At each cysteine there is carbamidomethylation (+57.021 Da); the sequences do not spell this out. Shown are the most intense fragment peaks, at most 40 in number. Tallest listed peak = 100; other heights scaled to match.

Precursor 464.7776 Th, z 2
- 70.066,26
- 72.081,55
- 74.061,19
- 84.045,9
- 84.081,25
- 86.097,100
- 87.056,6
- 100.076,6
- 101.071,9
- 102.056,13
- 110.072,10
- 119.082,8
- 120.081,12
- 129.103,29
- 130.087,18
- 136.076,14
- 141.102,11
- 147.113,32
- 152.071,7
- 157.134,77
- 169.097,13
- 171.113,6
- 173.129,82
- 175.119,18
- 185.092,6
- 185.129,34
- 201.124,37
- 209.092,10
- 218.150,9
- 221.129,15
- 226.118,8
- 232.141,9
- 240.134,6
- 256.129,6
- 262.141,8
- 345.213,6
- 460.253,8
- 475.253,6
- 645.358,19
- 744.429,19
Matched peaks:
- y1 +K, 147.113
- y2 +A, 218.150
- y4 +QE, 475.253
- y6 +GI, 645.358
- y7 +V, 744.429
- b2 +AI, 185.129
- y1-18, 129.103
- y1-17, 130.087
- y2-17, 201.124
- a2, 157.134
- internal GI, 171.113
- V immonium, 72.081
- E-18 immonium, 84.045
- K-17 immonium, 84.081
- L/I immonium, 86.097
- Q immonium, 101.071
- E immonium, 102.056
Suggested sequence: AIVGIQEAK
Match probability: 99%
Chemical formula: C41H73N11O13; Precursor error: +1.8 ppm; Explained intensity: 61%; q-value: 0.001; From protein: Small-subunit processome (CELE_F27C1.6, P91280); Location: 187-195; Species: Caenorhabditis elegans; Neutral mass: 927.541 Da; Residues whose order the peaks leave open: A1-I2, G4-I5, Q6-E7

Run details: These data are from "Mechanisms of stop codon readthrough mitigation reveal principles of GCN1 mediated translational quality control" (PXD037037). Organisms in this study: Caenorhabditis elegans and Homo sapiens. Enzyme used for proteolysis: trypsin. For these measurements the instrument was Q Exactive HF and fragmentation was done by HCD.